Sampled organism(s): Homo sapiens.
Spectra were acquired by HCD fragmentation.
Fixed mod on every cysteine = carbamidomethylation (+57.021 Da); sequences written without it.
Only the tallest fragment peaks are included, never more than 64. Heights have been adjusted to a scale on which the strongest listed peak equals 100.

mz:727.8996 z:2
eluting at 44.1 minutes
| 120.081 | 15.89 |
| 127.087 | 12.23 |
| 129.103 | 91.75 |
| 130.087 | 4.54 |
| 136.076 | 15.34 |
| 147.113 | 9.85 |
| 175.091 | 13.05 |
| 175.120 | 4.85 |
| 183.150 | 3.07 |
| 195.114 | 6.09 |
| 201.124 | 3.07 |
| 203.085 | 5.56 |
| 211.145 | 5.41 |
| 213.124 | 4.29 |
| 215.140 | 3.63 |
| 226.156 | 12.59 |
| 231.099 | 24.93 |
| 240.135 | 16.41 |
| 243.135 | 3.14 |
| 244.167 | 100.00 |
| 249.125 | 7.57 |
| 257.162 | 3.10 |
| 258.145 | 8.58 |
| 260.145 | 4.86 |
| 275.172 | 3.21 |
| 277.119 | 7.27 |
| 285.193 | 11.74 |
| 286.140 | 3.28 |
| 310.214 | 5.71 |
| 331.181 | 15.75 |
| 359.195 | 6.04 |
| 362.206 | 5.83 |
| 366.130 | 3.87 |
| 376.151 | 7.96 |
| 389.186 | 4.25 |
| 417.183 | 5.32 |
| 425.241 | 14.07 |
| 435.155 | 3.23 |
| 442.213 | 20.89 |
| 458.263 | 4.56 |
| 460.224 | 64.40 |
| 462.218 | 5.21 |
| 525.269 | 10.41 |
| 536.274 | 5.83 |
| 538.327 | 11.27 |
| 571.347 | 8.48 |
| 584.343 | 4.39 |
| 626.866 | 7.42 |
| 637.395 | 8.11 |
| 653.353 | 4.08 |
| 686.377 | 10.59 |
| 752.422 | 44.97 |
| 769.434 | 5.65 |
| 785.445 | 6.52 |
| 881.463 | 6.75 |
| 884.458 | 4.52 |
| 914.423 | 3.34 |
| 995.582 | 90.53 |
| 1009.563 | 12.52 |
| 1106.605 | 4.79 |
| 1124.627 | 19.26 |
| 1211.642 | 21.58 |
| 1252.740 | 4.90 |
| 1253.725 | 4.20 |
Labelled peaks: 147.11: y1 +K; 244.17: y2 +P; 359.20: y3 +D; 458.26: y4 +V; 571.35: y5 +I; 686.38: y6 +D; 785.45: y7 +V; 995.58: y9 +PL; 1124.63: y10 +E; 626.87: y11++ +K; 203.09: b2 +AM; 331.18: b3 +K; 460.22: b4 +E; 769.43: b7 +PLV; 884.46: b8 +D; 1211.64: b11 +IVD; 129.10: y1-H2O; 130.09: y1-NH3; 226.16: y2-H2O; 1106.61: y10-H2O; 442.21: b4-H2O; 175.09: a2; 183.15: internal PL-CO; 211.15: internal PL; 240.14: internal KE-H2O; 258.15: internal KE; 260.15: internal MK; 310.21: internal PLV; 389.19: internal MKE; 425.24: internal PLVD; 538.33: internal PLVDI; 637.40: internal PLVDIV
Top hit: AMKEPLVDIVDPK
Probability: 99%
Modified residues: none | Calculated mass: 1453.7851 Da | Mass error: -0.3 ppm | Cleavages seen: 10 of 12 | Taxon: Homo sapiens | Observed mass: 1453.785 Da | Stretches of unproven order: A1-M2, P5-L6